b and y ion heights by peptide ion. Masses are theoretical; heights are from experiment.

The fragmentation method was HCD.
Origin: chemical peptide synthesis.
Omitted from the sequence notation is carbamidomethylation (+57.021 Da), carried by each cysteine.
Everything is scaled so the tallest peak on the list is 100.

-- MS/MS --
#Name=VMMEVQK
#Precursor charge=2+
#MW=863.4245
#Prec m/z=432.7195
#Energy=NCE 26
Mass        Height (%)  ion
147.113     4           y1
231.116     20          b2
275.171     11          y2
317.665     2           y5(2+)
374.240     12          y3
383.185     3           y6(2+)
491.199     3           b4
503.282     13          y4
634.323     100         y5
765.363     46          y6

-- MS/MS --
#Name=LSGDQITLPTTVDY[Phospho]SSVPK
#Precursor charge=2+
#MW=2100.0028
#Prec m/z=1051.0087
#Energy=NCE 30
Mass        Height (%)  ion
147.113     2           y1
201.123     3           b2
244.166     32          y2
343.234     1           y3
373.172     11          b4
430.266     2           y4
501.230     25          b5
517.298     5           y5
614.314     12          b6
637.289     2           y11(2+)
715.362     17          b7
760.328     9           y6
828.446     11          b8
875.355     11          y7
974.423     5           y8
1075.471    4           y9
1176.518    5           y10
1273.571    100         y11
1386.655    14          y12
1487.703    23          y13
1600.787    3           y14

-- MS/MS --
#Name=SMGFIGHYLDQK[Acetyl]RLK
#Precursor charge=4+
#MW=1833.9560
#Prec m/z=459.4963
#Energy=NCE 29
Mass        Height (%)  ion
147.113     5           y1
219.080     12          b2
260.197     1           y2
276.101     1           b3
357.735     13          y5(2+)
414.903     9           y9(3+)
415.248     10          y6(2+)
416.298     2           y3
433.910     12          y10(3+)
471.605     27          y11(3+)
471.790     4           y7(2+)
520.628     10          y12(3+)
539.635     40          y13(3+)
553.322     17          y8(2+)
586.404     4           y4
621.851     21          y9(2+)
650.362     100         y10(2+)
706.904     68          y11(2+)
714.462     9           y5
780.438     2           y12(2+)
808.949     13          y13(2+)
829.489     10          y6
942.573     12          y7
1105.636    10          y8

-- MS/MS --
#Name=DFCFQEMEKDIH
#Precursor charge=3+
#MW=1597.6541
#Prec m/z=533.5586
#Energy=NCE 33
Mass        Height (%)  ion
156.077     100         y1
263.103     10          b2
269.161     35          y2
384.188     7           y3
386.687     3           y6(2+)
423.133     5           b3
451.208     3           y7(2+)
512.283     8           y4
515.237     9           y8(2+)
588.771     23          y9(2+)
641.325     7           y5
668.787     26          y10(2+)
772.366     8           y6
901.408     10          y7
1029.467    3           y8